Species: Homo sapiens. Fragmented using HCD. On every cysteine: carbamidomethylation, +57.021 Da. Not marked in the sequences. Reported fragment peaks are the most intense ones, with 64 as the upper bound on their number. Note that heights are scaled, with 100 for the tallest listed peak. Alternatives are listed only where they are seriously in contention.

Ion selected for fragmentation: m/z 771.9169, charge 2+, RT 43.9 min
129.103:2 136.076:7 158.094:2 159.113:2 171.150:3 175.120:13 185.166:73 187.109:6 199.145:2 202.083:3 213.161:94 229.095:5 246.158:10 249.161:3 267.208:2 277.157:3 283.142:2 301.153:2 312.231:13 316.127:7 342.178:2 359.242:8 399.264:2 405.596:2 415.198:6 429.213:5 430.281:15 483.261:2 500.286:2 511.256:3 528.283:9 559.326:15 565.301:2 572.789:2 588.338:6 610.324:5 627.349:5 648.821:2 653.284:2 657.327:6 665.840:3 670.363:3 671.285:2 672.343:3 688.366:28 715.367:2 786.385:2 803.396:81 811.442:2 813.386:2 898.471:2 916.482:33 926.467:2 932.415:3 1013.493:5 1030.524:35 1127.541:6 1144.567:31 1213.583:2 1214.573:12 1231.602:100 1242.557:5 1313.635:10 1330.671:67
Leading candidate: IVVSNNIDEEALAR, 99%
Formula: C65H111N19O24 | Precursor error: +9.3 ppm | Matched intensity: 91% | Cleavages seen: 13 of 13 | Measured neutral mass: 1541.819 Da | Order taken from the database: none
Marked peaks: [(1231.602, "y11"), (213.161, "b2"), (803.396, "y7"), (185.166, "a2"), (1330.671, "y12"), (1030.524, "y9"), (916.482, "y8"), (1144.567, "y10"), (688.366, "y6"), (430.281, "y4"), (559.326, "y5"), (175.120, "y1"), (312.231, "b3"), (1214.573, "y11-NH3"), (246.158, "y2"), (1313.635, "y12-NH3"), (359.242, "y3"), (316.127, "internal-SNN"), (187.109, "internal-VS"), (1127.541, "y10-NH3"), (415.198, "internal-VSNN"), (657.327, "y12-NH3++"), (610.324, "b6-NH3"), (429.213, "internal-SNNI"), (627.349, "b6"), (1013.493, "y9-NH3"), (229.095, "internal-NN"), (202.083, "internal-SN"), (665.840, "y12++"), (171.150, "internal-VV-CO"), (670.363, "y6-H2O"), (342.178, "internal-NNI"), (199.145, "internal-VV"), (158.094, "y1-NH3"), (1213.583, "y11-H2O"), (399.264, "b4"), (283.142, "internal-VSN-H2O"), (572.789, "y10++"), (301.153, "internal-VSN"), (898.471, "y8-H2O"), (159.113, "internal-VS-CO"), (715.367, "y13++")]